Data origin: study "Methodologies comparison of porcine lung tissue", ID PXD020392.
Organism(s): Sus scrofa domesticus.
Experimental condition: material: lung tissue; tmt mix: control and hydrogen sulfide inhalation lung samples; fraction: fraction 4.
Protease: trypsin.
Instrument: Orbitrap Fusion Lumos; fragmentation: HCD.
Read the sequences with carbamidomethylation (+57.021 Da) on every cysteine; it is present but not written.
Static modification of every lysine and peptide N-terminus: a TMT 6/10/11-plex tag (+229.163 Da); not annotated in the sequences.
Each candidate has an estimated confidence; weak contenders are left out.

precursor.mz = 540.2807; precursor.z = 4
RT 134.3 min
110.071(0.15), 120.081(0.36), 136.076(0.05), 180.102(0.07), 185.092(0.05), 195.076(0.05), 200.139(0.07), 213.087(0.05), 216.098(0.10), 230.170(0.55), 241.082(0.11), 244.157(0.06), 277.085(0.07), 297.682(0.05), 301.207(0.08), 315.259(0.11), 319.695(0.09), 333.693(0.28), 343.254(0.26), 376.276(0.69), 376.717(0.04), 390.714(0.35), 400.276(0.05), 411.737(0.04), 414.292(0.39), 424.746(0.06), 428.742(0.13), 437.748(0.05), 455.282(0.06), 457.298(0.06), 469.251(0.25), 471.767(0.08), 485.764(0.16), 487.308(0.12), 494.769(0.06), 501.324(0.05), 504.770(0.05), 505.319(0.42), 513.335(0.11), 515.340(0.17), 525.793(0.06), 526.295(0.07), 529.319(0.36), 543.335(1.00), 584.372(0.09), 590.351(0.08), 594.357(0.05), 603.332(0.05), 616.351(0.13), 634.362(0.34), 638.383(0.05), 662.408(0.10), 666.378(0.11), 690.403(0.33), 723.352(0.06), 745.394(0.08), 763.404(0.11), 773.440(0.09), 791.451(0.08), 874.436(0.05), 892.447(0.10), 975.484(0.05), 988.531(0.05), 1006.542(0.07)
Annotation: 376.276 y1, 505.319 y2, 634.362 y3, 763.404 y4, 892.447 y5, 343.254 b1, 414.292 b2, 543.335 b3, 690.403 b4, 791.451 b5, 1006.542 b7, 487.308 y2-H2O, 244.157 y2-H2O++, 616.351 y3-H2O, 745.394 y4-H2O, 874.436 y5-H2O, 975.484 y6-CH4SO, 773.440 b5-H2O, 988.531 b7-H2O, 315.259 a1, 515.340 a3, 662.408 a4, 216.098 int TN, 277.085 int M[Oxidation]E, 120.081 immonium F, 230.170 tag ion
Assignment: IAEFTTNLM[Oxidation]EEEEK
Confidence: near certain, 99%
Formula: C88[13C]8H154N18[15N]2O33S
Calculated monoisotopic mass: 2157.0917 Da
Matched intensity: 62%
Backbone bonds with an ion: 11 of 13
Observed mass: 2157.094 Da
Residues the ladder does not order: T6-N7, L8-M9